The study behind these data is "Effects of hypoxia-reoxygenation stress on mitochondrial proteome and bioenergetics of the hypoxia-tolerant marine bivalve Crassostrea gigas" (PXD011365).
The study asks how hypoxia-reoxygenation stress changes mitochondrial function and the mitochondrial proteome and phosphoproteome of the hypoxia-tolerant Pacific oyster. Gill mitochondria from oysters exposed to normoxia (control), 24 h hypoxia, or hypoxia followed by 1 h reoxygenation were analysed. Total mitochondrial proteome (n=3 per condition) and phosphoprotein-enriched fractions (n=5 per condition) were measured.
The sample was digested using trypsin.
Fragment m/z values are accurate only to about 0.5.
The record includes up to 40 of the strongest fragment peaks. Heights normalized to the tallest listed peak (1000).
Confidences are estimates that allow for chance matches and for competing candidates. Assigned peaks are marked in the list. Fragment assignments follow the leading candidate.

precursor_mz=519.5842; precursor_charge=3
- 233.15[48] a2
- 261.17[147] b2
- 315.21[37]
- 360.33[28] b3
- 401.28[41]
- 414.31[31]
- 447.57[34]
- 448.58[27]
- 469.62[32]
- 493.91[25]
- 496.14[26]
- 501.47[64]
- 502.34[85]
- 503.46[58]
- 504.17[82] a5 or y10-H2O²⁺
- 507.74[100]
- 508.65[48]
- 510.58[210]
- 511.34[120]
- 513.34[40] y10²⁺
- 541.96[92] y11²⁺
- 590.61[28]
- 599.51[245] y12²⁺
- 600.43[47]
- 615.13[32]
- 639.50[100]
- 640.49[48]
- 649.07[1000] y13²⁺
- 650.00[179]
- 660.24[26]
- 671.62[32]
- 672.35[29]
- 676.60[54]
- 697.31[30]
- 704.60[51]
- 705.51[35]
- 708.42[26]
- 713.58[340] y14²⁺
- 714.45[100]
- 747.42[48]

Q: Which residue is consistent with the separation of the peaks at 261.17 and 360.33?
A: The gap is 99.16, which matches valine (V), residue mass 99.07.

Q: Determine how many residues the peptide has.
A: 15 residues in total.

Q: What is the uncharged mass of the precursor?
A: 1555.731 Da, from (m/z − 1.00728) × 3.

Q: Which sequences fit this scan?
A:
#1 MEVDGGTAVNHEGIK, probability 99%

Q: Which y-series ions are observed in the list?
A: y10, y11, y12, y13 and y14.

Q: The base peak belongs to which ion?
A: The signal at m/z 649.07 is annotated y13²⁺: the last 13 residues (VDGGTAVNHEGIK), charge 2+.

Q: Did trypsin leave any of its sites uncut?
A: No, none.